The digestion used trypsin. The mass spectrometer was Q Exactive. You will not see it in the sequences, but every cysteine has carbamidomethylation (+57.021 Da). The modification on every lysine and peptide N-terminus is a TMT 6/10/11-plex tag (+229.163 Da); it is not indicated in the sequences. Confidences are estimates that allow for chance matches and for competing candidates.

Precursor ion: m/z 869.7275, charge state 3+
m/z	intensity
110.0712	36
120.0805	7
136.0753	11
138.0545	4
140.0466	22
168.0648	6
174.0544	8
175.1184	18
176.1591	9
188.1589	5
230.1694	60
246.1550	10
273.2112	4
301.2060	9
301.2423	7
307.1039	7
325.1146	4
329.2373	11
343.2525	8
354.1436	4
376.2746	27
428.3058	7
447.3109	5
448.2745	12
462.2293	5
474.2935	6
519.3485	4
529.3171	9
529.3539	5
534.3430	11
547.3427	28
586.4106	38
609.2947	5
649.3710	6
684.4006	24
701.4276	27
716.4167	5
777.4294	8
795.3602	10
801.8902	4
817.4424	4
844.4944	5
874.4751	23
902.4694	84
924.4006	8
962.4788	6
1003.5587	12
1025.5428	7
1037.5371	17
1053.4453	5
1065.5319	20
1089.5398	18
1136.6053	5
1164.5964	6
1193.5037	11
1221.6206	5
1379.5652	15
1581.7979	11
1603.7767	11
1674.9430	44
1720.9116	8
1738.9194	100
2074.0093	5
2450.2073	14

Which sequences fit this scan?
AFVHW[Dioxidation]YVGEGM[Oxidation]EEGEFSEAR
Probability correct: 0.90

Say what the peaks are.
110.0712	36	immonium H
120.0805	7	immonium F
136.0753	11	immonium Y
138.0545	4	none
140.0466	22	none
168.0648	6	none
174.0544	8	none
175.1184	18	y1
176.1591	9	none
188.1589	5	none
230.1694	60	tag ion
246.1550	10	y2
273.2112	4	a1
301.2060	9	b1
301.2423	7	none
307.1039	7	none
325.1146	4	none
329.2373	11	none
343.2525	8	none
354.1436	4	none
376.2746	27	none
428.3058	7	none
447.3109	5	none
448.2745	12	b2
462.2293	5	y4
474.2935	6	none
519.3485	4	a3
529.3171	9	none
529.3539	5	none
534.3430	11	none
547.3427	28	b3
586.4106	38	none
609.2947	5	y5
649.3710	6	none
684.4006	24	b4
701.4276	27	none
716.4167	5	none
777.4294	8	none
795.3602	10	y7
801.8902	4	none
817.4424	4	none
844.4944	5	none
874.4751	23	a5
902.4694	84	b5
924.4006	8	y8
962.4788	6	none
1003.5587	12	none
1025.5428	7	none
1037.5371	17	a6
1053.4453	5	y9
1065.5319	20	b6
1089.5398	18	none
1136.6053	5	a7
1164.5964	6	b7
1193.5037	11	y11-64
1221.6206	5	b8
1379.5652	15	y13-64
1581.7979	11	none
1603.7767	11	none
1674.9430	44	none
1720.9116	8	none
1738.9194	100	none
2074.0093	5	none
2450.2073	14	none

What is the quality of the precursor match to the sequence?
Taking 869.7268 as the calculated m/z, the error equals +0.8 ppm.

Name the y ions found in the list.
y1, y2, y4, y5, y7, y8 and y9.